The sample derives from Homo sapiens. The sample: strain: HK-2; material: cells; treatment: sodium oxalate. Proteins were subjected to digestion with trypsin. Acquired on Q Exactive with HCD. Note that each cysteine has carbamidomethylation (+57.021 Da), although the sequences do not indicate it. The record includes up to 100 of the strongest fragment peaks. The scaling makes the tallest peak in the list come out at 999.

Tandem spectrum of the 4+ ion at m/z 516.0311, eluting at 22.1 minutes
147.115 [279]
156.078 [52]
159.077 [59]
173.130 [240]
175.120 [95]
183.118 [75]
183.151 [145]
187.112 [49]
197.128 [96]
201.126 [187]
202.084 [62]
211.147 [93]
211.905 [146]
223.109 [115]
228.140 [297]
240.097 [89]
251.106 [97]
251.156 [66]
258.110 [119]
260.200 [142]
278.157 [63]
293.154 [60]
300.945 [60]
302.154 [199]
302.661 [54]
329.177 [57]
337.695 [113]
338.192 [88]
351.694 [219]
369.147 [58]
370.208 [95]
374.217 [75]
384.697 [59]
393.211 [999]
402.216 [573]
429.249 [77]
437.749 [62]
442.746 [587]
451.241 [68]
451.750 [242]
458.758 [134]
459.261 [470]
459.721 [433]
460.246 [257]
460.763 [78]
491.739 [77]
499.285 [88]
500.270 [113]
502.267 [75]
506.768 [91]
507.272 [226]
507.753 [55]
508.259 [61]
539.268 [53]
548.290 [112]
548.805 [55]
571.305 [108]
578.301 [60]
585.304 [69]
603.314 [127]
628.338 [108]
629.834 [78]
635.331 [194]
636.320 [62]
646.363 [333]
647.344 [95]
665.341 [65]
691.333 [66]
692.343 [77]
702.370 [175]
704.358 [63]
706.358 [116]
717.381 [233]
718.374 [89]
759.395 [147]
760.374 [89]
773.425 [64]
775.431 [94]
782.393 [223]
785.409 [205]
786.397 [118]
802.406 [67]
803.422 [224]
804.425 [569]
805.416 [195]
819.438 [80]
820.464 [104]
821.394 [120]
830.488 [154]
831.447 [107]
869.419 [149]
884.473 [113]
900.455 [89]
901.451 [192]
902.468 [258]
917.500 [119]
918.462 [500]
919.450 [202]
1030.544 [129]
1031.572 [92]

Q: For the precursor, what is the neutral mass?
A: The value is 2060.095 Da, the product of (m/z − 1.00728) and 4.

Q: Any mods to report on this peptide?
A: None to report.

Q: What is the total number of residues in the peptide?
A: The peptide has 18 residues.

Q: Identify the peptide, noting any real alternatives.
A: HIHSQVTVQINSAEQEIK (confidence 99%)

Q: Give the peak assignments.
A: 393.211 b7-H2O^2 | 442.746 b8-H2O^2 | 402.216 b7^2 | 804.425 y7 | 918.462 y8 | 459.721 y8^2 | 147.115 y1 | 902.468 b8 | 451.750 b8^2 | 173.130 int. VT-CO | 717.381 y6 | 507.272 y9-H2O^2 | 803.422 b7 | 351.694 b6^2 | 785.409 b7-H2O | 302.154 b5^2 | 901.451 b16^2 | 201.126 int. VT | 702.370 b6 | 260.200 y2 | 1030.544 b9 | 603.314 b5 | 258.110 int. EQ | 786.397 b7-NH3 | 500.270 y4-NH3 | 884.473 b8-H2O | 571.305 y10-H2O^2 | 628.338 y5-H2O | 370.208 b3-H2O | 775.431 a7 | 506.768 b9-H2O^2 | 900.455 y8-H2O | 499.285 y4-H2O | 629.834 y11^2 | 585.304 b5-H2O | 251.156 b2 | 202.084 int. NS | 508.259 y9-NH3^2 iso1 | 293.154 b5-H2O^2 | 159.077 int. SA | 507.753 y9-NH3^2